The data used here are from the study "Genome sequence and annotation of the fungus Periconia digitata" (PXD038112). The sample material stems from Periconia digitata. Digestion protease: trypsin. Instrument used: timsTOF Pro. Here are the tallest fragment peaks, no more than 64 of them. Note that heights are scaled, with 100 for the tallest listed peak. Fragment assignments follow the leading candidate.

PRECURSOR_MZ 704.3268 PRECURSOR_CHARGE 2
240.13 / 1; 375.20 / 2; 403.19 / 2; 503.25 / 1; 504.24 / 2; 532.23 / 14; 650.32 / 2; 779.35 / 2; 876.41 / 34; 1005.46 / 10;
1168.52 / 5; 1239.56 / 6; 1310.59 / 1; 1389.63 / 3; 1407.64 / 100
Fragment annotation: 503.25 (y4+), 650.32 (y5+ +F), 876.41 (y7+ +PE), 1005.46 (y8+ +E), 1168.52 (y9+ +Y), 1239.56 (y10+ +A), 1310.59 (y11+ +A), 240.13 (b3+ +PAA), 403.19 (b4+ +Y), 532.23 (b5+ +E), 375.20 (a4+), 504.24 (a5+), 1407.64 (precursor+)
Likeliest peptide: PAAYEPEFEQAR
Estimated probability: 0.99
Modifications: none | Theoretical neutral mass: 1406.6466 Da | Explained intensity: 97% | Backbone bonds with an ion: 7 of 11 | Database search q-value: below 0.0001 | Protein's organism: Periconia digitata